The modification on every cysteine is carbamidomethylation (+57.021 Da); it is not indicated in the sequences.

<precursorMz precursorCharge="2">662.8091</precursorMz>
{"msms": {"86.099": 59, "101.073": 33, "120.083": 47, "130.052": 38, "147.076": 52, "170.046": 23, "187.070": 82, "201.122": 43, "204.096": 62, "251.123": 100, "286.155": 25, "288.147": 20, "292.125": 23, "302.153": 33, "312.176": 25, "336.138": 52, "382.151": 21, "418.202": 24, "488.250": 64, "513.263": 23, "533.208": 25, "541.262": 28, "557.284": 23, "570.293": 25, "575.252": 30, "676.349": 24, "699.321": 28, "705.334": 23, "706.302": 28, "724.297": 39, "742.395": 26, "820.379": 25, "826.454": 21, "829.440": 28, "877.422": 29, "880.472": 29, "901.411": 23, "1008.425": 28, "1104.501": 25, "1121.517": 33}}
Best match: MFGSSVDLGNLGQ - high, 90%
PTMs: none
Chemical formula: C56H89N15O20S
Theoretical neutral mass: 1323.6129 Da
Precursor mass error: -7.0 ppm
Intensity explained: 45%
Backbone bonds with an ion: 5 of 12
Source protein: cAMP-dependent protein kinase type II-alpha regulatory subunit (PRKAR2A, P13861)
Location: 392-404
Species: Homo sapiens
Residues the ladder does not order: M1-G3, S4-D7, G9-L11
Fragment ions: 251.123 is a2, 187.070 is y2-NH3, 488.250 is y5, 204.096 is y2, 147.076 is y1, 336.138 is b3, 120.083 is imm. F, 724.297 is b7, 130.052 is y1-NH3, 1121.517 is b11, 699.321 is y7-NH3, 1104.501 is b11-NH3

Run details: The sample under study is from Homo sapiens. Deep one-shot shotgun proteome profiling of an adult human dermal fibroblast cell line using a two-meter monolithic silica C18 capillary column without prefractionation. Triplicate measurements were merged to build a customised protein database for a project on iPS cells. Tryptic digest of 4 µg cell lysate injected directly on a 2 m, 100 µm i.d. monolithic silica C18 capillary column; 8 h gradient at 500 nL/min; TripleTOF 5600; UniProt search, 1% FDR. The proteins were cleaved with trypsin. Recorded on TripleTOF 5600.